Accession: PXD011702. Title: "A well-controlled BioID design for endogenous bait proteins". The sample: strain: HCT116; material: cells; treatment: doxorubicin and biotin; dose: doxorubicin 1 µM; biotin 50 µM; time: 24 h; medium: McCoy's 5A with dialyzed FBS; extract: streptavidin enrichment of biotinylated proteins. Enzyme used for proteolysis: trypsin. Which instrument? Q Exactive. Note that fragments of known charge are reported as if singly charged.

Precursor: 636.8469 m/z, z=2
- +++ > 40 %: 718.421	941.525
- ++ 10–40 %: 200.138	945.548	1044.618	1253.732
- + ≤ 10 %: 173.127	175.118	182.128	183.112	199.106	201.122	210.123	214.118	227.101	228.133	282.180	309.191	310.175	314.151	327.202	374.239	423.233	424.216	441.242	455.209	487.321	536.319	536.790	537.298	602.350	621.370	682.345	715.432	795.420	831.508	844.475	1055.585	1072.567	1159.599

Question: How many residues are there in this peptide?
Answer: The peptide is 11 residues long.

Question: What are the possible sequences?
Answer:
1. ISMPEIDLNLK, probability 99%

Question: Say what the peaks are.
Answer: 941.525 -> y8, 200.138 -> int. LN-CO, 183.112 -> b2-H2O, 715.432 -> y6, 1159.599 -> y10, 201.122 -> b2, 228.133 -> int. LN, 844.475 -> y7, 1072.567 -> y9, 602.350 -> y5, 227.101 -> int. PE, 455.209 -> int. PEID, 536.790 -> y9++, 314.151 -> b3-H2O, 374.239 -> y3, 487.321 -> y4, 173.127 -> a2, 199.106 -> int. PE-CO

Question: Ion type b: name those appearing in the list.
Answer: b2.

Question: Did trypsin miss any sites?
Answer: Missed sites: 0.